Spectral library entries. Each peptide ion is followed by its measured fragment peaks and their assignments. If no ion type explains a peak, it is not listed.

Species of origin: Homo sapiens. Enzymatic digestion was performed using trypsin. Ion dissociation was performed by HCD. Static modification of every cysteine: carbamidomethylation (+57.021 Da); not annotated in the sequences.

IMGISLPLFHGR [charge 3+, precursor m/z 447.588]
104.053 8 "imm. M", 110.072 4 "imm. H", 120.081 29 "imm. F", 143.118 23 "int(GI-CO)", 171.113 15 "int(GI)", 173.129 12 "int(IS-CO)", 175.119 5 "y1", 183.150 9 "int(LP-CO)", 189.070 5 "int(MG)", 201.124 4 "int(IS)"
211.145 7 "int(LP)", 217.137 41 "a2", 232.141 5 "y2", 233.165 20 "int(LF-CO)", 240.135 18 "int(GIS-H2O)", 245.132 7 "b2", 258.145 21 "int(GIS)", 261.160 6 "int(LF)", 302.154 7 "b3", 352.174 4 "y3-NH3"
363.706 30 "y6^2", 369.200 10 "y3", 516.269 22 "y4", 629.353 12 "y5", 709.379 6 "y6-NH3", 726.406 100 "y6", 839.490 7 "y7", 926.522 25 "y8"
Est. probability: 99%

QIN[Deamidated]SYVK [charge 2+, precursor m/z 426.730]
129.102 21 "y1-H2O", 130.086 21 "y1-NH3", 136.075 31 "imm. Y", 147.112 32 "y1", 214.154 20 "a2", 224.139 8 "b2-H2O", 225.123 9 "b2-NH3", 228.170 4 "y2-H2O", 242.149 4 "b2", 246.181 20 "y2"
306.154 4 "y5^2", 339.165 16 "b3-H2O", 348.119 14 "int(N[Deamidated]SY-H2O)", 366.129 18 "int(N[Deamidated]SY)", 409.246 14 "y3", 417.720 55 "p-H2O^2", 465.197 6 "int(N[Deamidated]SYV)", 496.276 26 "y4", 589.259 17 "b5-H2O", 593.290 4 "y5-H2O"
594.275 7 "y5-NH3", 611.302 100 "y5", 688.329 11 "b6-H2O", 724.383 5 "y6"
Est. probability: 90%

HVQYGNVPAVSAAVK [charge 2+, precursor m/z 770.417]
110.071 56 "imm. H", 129.102 40 "y1-H2O", 130.086 18 "y1-NH3", 136.076 25 "imm. Y", 147.113 30 "y1", 209.140 90 "a2", 237.134 100 "b2", 246.181 17 "y2", 347.183 43 "b3-H2O", 365.194 17 "b3"
475.288 19 "y5", 497.272 11 "int(PAVSAA)", 699.320 11 "b6", 742.445 68 "y8", 798.390 65 "b7", 966.471 17 "b9", 1012.573 23 "y11", 1065.549 14 "b10", 1175.642 38 "y12", 1286.682 35 "y13-NH3"
1294.642 11 "b13", 1303.698 58 "y13", 1402.759 11 "y14"
Est. probability: 99%